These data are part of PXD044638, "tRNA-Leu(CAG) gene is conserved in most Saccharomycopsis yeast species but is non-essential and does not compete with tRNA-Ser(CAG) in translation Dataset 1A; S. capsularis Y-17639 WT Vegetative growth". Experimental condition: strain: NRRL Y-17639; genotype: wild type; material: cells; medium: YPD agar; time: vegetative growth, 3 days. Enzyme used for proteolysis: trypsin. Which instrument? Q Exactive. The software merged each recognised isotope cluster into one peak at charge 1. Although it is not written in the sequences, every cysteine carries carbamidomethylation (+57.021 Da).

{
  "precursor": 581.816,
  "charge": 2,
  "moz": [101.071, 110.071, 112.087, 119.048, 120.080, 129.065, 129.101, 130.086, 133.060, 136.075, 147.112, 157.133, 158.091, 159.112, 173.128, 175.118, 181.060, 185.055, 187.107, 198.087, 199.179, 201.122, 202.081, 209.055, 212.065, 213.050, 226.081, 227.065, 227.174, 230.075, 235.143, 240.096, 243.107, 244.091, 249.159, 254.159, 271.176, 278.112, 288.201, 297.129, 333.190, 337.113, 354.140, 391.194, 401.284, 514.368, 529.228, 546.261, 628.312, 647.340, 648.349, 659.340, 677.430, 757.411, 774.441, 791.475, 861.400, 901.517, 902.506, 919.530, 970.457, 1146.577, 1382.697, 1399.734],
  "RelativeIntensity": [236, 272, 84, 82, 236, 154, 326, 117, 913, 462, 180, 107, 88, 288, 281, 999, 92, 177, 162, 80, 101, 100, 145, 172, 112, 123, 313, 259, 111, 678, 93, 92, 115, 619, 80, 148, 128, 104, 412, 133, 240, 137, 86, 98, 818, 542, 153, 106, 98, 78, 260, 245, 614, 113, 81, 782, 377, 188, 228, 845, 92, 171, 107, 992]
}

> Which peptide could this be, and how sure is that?
- DQQNYIIIR: 99%

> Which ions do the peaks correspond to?
101.071 Q immonium, 112.087 R-NH3 immonium, 136.075 Y immonium, 158.091 y1-NH3, 175.118 y1, 199.179 int(II-CO), 226.081 b2-H2O, 227.065 b2-NH3, 227.174 int(II), 243.107 int(QN), 244.091 b2, 271.176 y2-NH3, 278.112 int(NY), 288.201 y2, 354.140 b3-H2O, 391.194 int(NYI), 401.284 y3, 514.368 y4, 677.430 y5, 774.441 y6-NH3, 791.475 y6, 902.506 y7-NH3, 919.530 y7

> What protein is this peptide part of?
Emp24 protein (DASC09_003870, A0AAV5QEL9, Saccharomycopsis crataegensis), residues 146 to 154.

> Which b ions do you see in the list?
b2.

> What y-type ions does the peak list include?
y1, y2, y3, y4, y5, y6 and y7.

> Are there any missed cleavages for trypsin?
No missed cleavages.